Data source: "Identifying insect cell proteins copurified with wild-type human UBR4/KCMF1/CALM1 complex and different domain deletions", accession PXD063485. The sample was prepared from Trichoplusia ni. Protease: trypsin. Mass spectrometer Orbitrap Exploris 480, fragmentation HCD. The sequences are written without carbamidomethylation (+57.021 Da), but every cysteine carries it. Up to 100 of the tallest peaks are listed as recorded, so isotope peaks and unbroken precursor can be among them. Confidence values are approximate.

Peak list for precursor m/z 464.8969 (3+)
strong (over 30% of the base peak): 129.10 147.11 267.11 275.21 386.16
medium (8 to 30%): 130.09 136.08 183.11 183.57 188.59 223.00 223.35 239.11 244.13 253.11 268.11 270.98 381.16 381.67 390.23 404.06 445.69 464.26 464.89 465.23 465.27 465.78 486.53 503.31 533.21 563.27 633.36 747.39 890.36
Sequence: HEHELDEIDKK (confidence 99%)
Molecular formula: C59H93N17O22
Intensity explained: 72%
From protein: DNA repair protein RAD50 (LOC113498435, A0A7E5W0S4)
Location: 515-525
Species: Trichoplusia ni
Order taken from the database: H1-E2, H3-E4
Labelled peaks:
129.10  y1-18
130.09  y1-17
147.11  y1
239.11  a2
244.13  int DK
267.11  b2
268.11  b2 M+1
275.21  y2
381.16  b6^2+
381.67  b6^2+ M+1
386.16  b3-18
390.23  y3
445.69  b7^2+
464.89  prec^3+
465.23  prec^3+ M+1
533.21  b4
747.39  y6
890.36  b7